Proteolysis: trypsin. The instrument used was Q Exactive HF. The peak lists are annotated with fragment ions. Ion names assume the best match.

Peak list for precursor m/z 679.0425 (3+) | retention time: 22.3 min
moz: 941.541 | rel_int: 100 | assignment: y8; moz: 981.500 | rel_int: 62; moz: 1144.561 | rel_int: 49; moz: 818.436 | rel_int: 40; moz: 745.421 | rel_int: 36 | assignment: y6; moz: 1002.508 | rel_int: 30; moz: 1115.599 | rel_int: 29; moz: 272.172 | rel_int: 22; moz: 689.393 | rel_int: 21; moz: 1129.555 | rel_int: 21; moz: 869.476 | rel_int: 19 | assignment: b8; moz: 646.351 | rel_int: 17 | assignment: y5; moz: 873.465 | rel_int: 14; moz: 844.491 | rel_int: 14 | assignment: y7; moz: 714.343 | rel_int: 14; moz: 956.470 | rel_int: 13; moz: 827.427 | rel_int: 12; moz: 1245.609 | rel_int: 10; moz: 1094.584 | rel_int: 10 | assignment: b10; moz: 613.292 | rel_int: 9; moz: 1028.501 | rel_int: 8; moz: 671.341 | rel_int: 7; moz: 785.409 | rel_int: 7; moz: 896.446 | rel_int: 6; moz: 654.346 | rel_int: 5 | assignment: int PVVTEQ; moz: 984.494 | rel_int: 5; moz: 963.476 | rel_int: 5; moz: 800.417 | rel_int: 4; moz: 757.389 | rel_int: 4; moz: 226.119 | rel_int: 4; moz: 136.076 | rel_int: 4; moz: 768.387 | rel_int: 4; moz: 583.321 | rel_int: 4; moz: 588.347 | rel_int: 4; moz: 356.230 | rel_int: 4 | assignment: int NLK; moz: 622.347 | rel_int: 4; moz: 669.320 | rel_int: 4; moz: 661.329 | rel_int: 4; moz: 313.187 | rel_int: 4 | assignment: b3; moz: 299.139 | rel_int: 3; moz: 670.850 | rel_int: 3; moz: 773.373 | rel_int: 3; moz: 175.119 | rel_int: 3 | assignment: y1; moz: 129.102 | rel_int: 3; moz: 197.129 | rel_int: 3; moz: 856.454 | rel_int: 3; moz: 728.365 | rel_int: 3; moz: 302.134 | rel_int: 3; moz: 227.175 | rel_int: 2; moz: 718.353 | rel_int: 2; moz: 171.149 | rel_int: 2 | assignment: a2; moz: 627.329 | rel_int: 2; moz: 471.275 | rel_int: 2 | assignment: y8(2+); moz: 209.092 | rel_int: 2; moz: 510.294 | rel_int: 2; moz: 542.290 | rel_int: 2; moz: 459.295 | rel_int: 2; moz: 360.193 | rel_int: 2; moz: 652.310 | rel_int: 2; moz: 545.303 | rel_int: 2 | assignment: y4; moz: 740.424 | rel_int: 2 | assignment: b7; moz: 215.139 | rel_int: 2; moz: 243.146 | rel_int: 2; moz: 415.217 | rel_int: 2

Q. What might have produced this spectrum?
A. VVNLKADEPQPVVTEQIR (confidence 99%)
Probable co-eluting peptide: ILTAEITPEDPR (2+), giving b2 227.175, y2 272.172, y5 613.292, y6 714.343, y7 827.427, y8 956.470